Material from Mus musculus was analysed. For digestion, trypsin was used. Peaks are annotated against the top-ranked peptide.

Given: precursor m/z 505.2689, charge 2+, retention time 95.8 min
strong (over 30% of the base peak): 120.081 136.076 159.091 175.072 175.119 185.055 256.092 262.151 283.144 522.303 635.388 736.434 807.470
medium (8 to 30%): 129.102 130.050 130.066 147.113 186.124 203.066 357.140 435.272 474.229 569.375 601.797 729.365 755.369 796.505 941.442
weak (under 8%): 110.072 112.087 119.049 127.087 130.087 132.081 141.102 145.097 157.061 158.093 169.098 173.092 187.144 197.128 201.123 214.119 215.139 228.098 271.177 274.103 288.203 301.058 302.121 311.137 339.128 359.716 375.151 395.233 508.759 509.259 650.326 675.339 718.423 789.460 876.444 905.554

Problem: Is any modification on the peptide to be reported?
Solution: No, none.

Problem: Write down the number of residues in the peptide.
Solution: 9 amino acid residues.

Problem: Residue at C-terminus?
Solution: Arginine, R.

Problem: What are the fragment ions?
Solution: 112.087 = imm(R-NH3), 120.081 = imm(F), 145.097 = int(AT-CO), 158.093 = y(1)-NH3, 173.092 = int(AT), 175.072 = a(2), 175.119 = y(1), 185.055 = b(2)-H2O, 187.144 = int(TL-CO), 197.128 = int(TL-H2O), 201.123 = int(LS), 203.066 = b(2), 215.139 = int(TL), 256.092 = b(3)-H2O, 271.177 = y(2)-NH3, 274.103 = b(3), 288.203 = y(2), 357.140 = b(4)-H2O, 359.716 = y(6)-H2O^2+, 375.151 = b(4), 395.233 = y(7)-H2O^2+, 435.272 = y(3), 522.303 = y(4), 635.388 = y(5), 718.423 = y(6)-H2O, 736.434 = y(6), 789.460 = y(7)-H2O, 807.470 = y(7)

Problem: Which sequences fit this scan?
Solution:
* DSATLSFLR	confident, 99%

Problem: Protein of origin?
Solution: UDP-glucuronosyltransferase 1A6 (Ugt1a6, Q64435), residues 132 to 140 (not unique: other genes encoding it, 2).

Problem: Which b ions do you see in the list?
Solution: b2, b3 and b4.

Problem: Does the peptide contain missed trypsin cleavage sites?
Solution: Zero.